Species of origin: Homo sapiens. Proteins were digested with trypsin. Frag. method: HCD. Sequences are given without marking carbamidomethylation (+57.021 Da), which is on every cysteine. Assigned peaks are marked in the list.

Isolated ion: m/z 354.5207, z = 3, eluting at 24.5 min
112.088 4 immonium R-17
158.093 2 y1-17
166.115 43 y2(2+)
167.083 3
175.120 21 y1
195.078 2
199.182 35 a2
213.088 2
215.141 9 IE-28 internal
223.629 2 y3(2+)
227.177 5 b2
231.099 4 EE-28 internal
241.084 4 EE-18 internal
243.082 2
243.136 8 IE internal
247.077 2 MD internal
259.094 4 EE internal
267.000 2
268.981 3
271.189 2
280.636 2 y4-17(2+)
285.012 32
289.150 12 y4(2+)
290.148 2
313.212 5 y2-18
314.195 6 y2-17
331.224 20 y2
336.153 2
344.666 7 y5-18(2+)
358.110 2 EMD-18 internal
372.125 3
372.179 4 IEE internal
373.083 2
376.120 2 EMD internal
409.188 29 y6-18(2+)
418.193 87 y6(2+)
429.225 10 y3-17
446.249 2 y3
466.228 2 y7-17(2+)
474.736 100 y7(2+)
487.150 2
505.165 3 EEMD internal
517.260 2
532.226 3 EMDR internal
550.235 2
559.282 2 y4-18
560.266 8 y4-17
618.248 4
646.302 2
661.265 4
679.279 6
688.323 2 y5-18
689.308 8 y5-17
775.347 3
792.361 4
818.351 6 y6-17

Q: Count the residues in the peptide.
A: Its length is 8 residues.

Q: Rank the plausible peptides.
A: IIEEMDRR
ID confidence: high

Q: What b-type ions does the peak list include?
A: b2.

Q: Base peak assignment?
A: The ion at m/z 474.736 is y7(2+), corresponding to the last 7 residues (IEEMDRR), charge 2+.